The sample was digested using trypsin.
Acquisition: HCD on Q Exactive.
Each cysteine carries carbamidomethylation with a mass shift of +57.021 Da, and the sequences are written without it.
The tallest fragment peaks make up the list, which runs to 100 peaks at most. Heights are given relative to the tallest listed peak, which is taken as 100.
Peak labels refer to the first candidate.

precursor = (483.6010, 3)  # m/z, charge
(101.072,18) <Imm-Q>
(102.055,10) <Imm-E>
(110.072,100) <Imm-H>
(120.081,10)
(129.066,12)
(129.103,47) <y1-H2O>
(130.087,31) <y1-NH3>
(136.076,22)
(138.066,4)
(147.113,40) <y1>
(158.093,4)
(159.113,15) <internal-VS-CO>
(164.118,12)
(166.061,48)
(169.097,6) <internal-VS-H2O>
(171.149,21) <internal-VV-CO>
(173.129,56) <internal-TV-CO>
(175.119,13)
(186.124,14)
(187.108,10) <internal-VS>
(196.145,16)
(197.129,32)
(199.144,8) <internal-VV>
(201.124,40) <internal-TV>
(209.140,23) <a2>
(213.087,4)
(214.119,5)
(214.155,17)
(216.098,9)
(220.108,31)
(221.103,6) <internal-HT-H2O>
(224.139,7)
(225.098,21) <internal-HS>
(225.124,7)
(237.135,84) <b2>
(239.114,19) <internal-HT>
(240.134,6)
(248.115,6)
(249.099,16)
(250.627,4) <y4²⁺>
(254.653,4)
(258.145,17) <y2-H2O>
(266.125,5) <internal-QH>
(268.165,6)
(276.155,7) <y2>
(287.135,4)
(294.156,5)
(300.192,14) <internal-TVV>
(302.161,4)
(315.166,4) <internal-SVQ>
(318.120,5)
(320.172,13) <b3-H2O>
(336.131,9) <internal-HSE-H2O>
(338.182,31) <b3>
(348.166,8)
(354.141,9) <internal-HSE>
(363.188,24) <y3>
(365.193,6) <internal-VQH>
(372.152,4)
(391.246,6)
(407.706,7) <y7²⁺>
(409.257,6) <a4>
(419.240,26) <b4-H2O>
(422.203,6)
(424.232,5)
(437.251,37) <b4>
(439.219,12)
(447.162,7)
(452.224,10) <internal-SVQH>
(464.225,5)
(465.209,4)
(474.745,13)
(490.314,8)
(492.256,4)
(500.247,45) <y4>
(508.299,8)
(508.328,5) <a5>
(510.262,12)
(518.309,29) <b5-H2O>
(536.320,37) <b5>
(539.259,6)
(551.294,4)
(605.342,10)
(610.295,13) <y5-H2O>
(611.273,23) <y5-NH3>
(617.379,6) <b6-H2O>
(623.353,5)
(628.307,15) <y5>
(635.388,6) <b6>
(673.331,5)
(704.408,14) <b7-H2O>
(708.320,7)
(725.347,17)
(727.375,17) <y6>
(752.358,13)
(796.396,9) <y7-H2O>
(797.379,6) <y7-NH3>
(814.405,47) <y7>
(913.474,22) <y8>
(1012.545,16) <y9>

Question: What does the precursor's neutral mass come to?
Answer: From (m/z − 1.00728) × 3 we get 1447.781 Da.

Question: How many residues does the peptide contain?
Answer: 13 residues.

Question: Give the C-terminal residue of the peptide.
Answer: K (lysine).

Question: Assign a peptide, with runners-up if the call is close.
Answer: VHTVVVSVQHSEK (high)

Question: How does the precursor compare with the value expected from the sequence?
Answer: The theoretical value, m/z 483.6001, yields a relative error of +2.0 ppm.

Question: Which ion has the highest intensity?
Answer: At m/z 110.072: Imm-H, corresponding to the immonium ion of histidine.